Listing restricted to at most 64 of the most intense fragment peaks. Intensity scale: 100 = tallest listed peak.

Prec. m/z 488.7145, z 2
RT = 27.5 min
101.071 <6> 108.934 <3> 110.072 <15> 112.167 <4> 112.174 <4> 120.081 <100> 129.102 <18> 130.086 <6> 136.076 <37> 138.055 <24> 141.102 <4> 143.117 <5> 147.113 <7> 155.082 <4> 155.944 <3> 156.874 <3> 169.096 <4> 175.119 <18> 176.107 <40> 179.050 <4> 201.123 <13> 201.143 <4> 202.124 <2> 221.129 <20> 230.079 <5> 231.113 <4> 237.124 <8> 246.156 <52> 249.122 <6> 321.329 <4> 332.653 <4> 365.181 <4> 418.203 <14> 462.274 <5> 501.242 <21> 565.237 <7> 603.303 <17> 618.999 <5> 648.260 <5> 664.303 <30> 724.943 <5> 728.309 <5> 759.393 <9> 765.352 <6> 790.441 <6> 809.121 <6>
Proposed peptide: FTYM[+15.9949]GDAR (confidence 99%)
Chemical formula: C42H61N11O14S
Monoisotopic mass: 975.4120 Da
Bond coverage: 5 of 7
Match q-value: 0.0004
Protein match: Ornithine carbamoyltransferase (argF, S6A930)
Order not fixed by the main ion series: F1-T2, G5-D6
Peak identities:
- imm(F), 120.081
- imm(Y), 136.076
- y1, 175.119
- a2, 221.129
- b2-18, 231.113
- y2, 246.156
- b2, 249.122
- y4, 418.203
- y5-64, 501.242
- y5, 565.237
- y6-64, 664.303
- y6, 728.309
- y7-64, 765.352

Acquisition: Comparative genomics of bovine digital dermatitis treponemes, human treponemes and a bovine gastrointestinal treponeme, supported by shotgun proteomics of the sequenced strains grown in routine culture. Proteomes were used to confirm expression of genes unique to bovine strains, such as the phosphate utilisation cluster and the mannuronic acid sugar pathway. Sample details: organism: Treponema pedis; material: cell pellet. enzyme=trypsin. The peptides were measured on Q Exactive.